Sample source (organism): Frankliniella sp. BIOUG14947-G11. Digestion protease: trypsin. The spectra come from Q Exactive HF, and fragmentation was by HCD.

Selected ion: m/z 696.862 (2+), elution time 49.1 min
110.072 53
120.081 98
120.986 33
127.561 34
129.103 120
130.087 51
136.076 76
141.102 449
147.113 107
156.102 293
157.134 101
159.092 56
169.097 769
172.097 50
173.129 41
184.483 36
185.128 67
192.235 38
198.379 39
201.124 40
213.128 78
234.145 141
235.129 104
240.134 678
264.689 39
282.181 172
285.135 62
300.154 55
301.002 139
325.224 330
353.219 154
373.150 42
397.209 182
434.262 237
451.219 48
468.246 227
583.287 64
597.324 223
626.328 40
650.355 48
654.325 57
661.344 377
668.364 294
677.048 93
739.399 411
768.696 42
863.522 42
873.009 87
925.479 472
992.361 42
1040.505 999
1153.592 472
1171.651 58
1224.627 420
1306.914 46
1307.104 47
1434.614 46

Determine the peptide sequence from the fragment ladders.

The precursor's neutral mass is 1391.709 Da, given m/z 696.862 and charge 2+.

y series, reading in from the C-terminus, initial value water plus a proton (19.018):
y1 147.113: +128.095 = K
y2 234.145: +87.032 = S
y? 434.262: +200.117 = a gap (could be L/I + S, or T + V, in either order)
y? 597.324: +163.062 = Y
y? 668.364: +71.040 = A
y? 739.399: +71.035 = A
y? 925.479: +186.080 = W
y? 1040.505: +115.026 = D
y? 1153.592: +113.087 = L/I
y? 1224.627: +71.035 = A
Going from the last y ion to the whole peptide (MH+): 168.09 = a gap (could be A + P, in either order)

b series | from N-terminus | start H+ (1.007):
b2 169.097: +168.090 = a gap (could be A + P, in either order)
b3 240.134: +71.037 = A
b4 353.219: +113.085 = L/I
b5 468.246: +115.027 = D
b6 654.325: +186.079 = W

These singly charged ions give only part of the sequence: <gap 168.090>ALDWAAY<gap 200.117>SK. Mass does not tell L from I, so L stands for either.

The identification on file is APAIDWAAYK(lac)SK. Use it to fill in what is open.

168.090 = AP (calculated 168.090)
200.117 = K(lac) (calculated 200.116)
Its calculated mass is 1391.709 Da, and the precursor gives 1391.709.

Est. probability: 0.90
Interpreted peaks: y1-H2O = 129.103; y1-NH3 = 130.087; Imm-Y = 136.076; a2 = 141.102; y1 = 147.113; internal AI-CO = 157.134; Imm-W = 159.092; b2 = 169.097; internal AI = 185.128; y2 = 234.145; b3 = 240.134; internal PAI = 282.181; internal AID = 300.154; a4 = 325.224; b4 = 353.219; internal DWA = 373.150; internal PAID = 397.209; y3 = 434.262; internal YK(lac)S = 451.219; b5 = 468.246; internal PAIDW = 583.287; y4 = 597.324; a6 = 626.328; y5-H2O = 650.355; b6 = 654.325; y11 2+ = 661.344; y5 = 668.364; y6 = 739.399; y7 = 925.479; y8 = 1040.505; y9 = 1153.592; y10 = 1224.627